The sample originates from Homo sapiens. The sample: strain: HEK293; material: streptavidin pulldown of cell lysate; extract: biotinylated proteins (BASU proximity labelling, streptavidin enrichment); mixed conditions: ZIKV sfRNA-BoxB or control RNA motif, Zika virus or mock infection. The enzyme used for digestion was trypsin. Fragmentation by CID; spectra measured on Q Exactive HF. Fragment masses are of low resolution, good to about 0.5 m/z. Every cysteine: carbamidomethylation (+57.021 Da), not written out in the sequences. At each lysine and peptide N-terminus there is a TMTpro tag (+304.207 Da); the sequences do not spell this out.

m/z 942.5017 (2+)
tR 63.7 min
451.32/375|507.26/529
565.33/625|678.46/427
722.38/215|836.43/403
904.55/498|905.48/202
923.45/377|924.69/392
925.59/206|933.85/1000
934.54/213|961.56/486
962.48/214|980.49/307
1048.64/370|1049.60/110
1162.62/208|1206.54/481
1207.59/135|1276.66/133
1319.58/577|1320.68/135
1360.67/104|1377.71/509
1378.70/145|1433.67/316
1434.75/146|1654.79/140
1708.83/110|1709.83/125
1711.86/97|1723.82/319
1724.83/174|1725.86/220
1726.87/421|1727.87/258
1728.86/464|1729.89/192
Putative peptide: SDTNNSGPEINK
Match probability: 0.99
Modifications: only the fixed ones
Molecular formula: C66[13C]14H132N18[15N]4O29
Bond coverage: 9 of 11
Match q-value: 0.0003
Protein: Probable helicase with zinc finger domain (HELZ, P42694)
Residues: 1282-1293
Precursor neutral mass: 1882.989 Da
Order not shown by the fragments: S1-D2, P8-E9
Marked peaks:
451.32/375 y1+|507.26/529 b2+
565.33/625 y2+|678.46/427 y3+
722.38/215 b4+|836.43/403 b5+
904.55/498 y5+|905.48/202 y5+ isotope
923.45/377 b6+|924.69/392 unknown
925.59/206 unknown|933.85/1000 precursor-H2O++
934.54/213 unknown|961.56/486 y6+
962.48/214 unknown|980.49/307 b7+
1048.64/370 y7+|1049.60/110 y7+ isotope
1162.62/208 y8+|1206.54/481 b9+
1207.59/135 b9+ isotope|1276.66/133 y9+
1319.58/577 b10+|1320.68/135 b10+ isotope
1360.67/104 y10-NH3+|1377.71/509 y10+
1378.70/145 y10+ isotope|1433.67/316 b11+
1434.75/146 b11+ isotope|1654.79/140 unknown
1708.83/110 unknown|1709.83/125 unknown
1711.86/97 unknown|1723.82/319 unknown
1724.83/174 unknown|1725.86/220 unknown
1726.87/421 unknown|1727.87/258 unknown
1728.86/464 unknown|1729.89/192 unknown